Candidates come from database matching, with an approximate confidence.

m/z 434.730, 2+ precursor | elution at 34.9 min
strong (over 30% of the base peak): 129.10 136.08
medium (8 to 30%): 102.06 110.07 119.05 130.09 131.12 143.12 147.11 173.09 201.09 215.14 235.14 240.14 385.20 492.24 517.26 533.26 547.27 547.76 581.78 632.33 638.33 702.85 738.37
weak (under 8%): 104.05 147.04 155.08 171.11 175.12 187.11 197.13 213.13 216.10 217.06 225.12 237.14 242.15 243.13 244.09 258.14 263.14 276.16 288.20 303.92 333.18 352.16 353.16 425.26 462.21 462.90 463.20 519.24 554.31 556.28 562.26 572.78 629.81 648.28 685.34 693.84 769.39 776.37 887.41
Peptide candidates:
1. VHVAEGEK, 99%
Modified residues: none
Chemical formula: C37H61N11O13
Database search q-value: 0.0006
What each peak is: 129.10 is y1-H2O, 110.07 is Imm-H, 147.11 is y1, 385.20 is y7++, 102.06 is Imm-E, 632.33 is y6, 130.09 is y1-NH3, 533.26 is y5, 769.39 is y7, 333.18 is y3, 237.14 is b2, 258.14 is y2-H2O, 276.16 is y2

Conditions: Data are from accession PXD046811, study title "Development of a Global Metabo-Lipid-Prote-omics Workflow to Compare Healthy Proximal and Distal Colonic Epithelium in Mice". The sample under study is from Mus musculus. Sample conditions: genotype: wild type; health: healthy. The proteins underwent trypsin digestion. How were the spectra acquired? On Q Exactive HF-X, using HCD.